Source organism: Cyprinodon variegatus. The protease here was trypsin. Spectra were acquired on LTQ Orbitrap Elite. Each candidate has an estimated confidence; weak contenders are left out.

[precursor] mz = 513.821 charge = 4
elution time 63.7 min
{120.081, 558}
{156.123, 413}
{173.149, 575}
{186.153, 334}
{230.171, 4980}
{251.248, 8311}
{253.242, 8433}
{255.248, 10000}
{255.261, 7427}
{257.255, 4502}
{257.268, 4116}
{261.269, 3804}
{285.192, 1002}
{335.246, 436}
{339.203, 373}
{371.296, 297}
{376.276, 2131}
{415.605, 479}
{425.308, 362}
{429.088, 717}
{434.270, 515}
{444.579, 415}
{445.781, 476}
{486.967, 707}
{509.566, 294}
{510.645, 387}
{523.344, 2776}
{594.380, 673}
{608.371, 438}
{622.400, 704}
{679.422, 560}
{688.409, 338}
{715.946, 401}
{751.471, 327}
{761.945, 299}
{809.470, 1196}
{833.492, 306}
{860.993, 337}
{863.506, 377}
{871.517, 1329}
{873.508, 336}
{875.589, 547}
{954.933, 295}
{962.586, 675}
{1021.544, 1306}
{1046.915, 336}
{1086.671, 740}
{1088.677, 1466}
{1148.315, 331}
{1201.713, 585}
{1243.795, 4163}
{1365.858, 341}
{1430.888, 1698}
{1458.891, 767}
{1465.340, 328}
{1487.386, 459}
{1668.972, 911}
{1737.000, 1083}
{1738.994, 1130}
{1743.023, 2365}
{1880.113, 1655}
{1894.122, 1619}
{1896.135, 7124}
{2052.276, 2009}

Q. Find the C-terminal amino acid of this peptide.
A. K = lysine.

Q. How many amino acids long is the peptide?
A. 10 residues long.

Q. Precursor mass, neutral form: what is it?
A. 2051.255 Da, found by subtracting 1.00728 from the m/z and multiplying the difference by 4.

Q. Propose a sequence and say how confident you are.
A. [TMT6plex]-SK[TMT6plex]K[TMT6plex]PDNTAFK[TMT6plex]
Confidence: 0.99

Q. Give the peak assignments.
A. immonium F 120.081 | whole tag 230.171 | y(1) 376.276 | b(7)³⁺ 486.967 | parent-NH3⁴⁺ 509.566 | b(8)³⁺ 510.645 | y(2) 523.344 | y(3) 594.380 | b(5)²⁺ 622.400 | b(6)²⁺ 679.422 | y(5) 809.470 | y(7) 1021.544 | b(5) 1243.795 | a(7) 1430.888 | b(7) 1458.891

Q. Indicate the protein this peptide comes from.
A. Cell cycle control protein (A0A3Q2DYA0), residues 29 to 38.

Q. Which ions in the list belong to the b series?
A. b5, b6, b7 and b8.

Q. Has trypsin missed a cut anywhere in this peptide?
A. Missed cleavage count: 1; located after K2.